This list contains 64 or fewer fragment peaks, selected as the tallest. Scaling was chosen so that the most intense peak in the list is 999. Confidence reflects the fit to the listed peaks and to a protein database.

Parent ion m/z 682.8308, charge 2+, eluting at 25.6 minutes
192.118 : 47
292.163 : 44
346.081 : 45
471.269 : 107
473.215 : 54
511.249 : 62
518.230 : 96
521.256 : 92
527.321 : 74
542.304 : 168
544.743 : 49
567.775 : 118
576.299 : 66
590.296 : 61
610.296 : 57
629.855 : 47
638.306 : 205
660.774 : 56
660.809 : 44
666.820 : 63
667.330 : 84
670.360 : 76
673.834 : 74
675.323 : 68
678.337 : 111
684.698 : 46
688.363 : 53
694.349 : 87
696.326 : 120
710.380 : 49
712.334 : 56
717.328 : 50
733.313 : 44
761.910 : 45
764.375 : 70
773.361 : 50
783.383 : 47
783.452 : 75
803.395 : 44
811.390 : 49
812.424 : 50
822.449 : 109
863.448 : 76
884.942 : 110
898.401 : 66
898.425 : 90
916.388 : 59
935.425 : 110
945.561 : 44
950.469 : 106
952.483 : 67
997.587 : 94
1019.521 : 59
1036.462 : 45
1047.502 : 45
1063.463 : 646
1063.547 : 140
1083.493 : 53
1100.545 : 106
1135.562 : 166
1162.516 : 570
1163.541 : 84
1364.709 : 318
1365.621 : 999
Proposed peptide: TYDAHRDGFVIA
Estimated confidence: 70%
Could also be: none
Fragment assignments: {"y10": 1100.545, "b8": 916.388, "b9": 1063.463, "b10": 1162.516, "b11^2": 638.306, "parent-18^2": 673.834}

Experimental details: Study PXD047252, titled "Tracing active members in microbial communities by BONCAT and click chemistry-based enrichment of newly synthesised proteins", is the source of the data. Species in the dataset: Saccharomyces cerevisiae and Escherichia coli str. K-12 substr. W3110. The study develops a workflow to enrich newly synthesised proteins labelled by BONCAT (azidohomoalanine) using click chemistry and streptavidin affinity capture for metaproteomics. It was tested on a mixture of AHA-labelled E. coli shifted from glucose to lactose and unlabelled yeast. It was then applied to a laboratory biogas reactor community shifted from glucose to ethanol. The sample: extract: newly synthesised protein eluate (amino acid-blocked streptavidin beads). Proteins were cut into peptides with trypsin. MS/MS acquired on Bruker Daltonics timsTOF series.